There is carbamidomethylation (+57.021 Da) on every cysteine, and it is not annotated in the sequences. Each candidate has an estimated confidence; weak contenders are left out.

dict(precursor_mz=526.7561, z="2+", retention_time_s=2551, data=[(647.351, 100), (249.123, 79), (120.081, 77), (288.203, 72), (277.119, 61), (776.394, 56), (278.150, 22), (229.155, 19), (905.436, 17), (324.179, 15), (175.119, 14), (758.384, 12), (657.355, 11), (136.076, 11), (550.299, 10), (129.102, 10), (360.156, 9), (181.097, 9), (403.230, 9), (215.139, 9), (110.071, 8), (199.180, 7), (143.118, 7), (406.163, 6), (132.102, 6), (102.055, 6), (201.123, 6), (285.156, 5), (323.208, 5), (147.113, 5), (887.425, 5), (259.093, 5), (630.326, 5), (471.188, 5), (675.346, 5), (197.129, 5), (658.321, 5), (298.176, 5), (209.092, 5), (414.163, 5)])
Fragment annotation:
- immonium E, 102.06
- immonium F, 120.08
- y1, 175.12
- a2, 249.12
- int. EE, 259.09
- b2, 277.12
- y2, 288.20
- y5(2+), 324.18
- int. PFD, 360.16
- y3, 403.23
- b3, 406.16
- y4, 550.30
- y5-NH3, 630.33
- y5, 647.35
- y6-H2O, 758.38
- y6, 776.39
- y7-H2O, 887.43
- y7, 905.44
ID: FEEPFDIR (confidence 99%)
Formula: C49H69N11O15
Bonds covered: 7 of 7
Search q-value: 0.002
Protein match: ATP-dependent 6-phosphofructokinase, platelet type (PFKP, Q01813)
Position in protein: 606-613
Cleavage: one end was not made by the enzyme

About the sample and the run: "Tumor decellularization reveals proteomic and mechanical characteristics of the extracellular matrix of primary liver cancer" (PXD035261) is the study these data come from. The sample analysed here came from Homo sapiens. The peptides come from proteins digested with trypsin. The peptide ions were fragmented by HCD; the mass spectrometer was Orbitrap Fusion Lumos.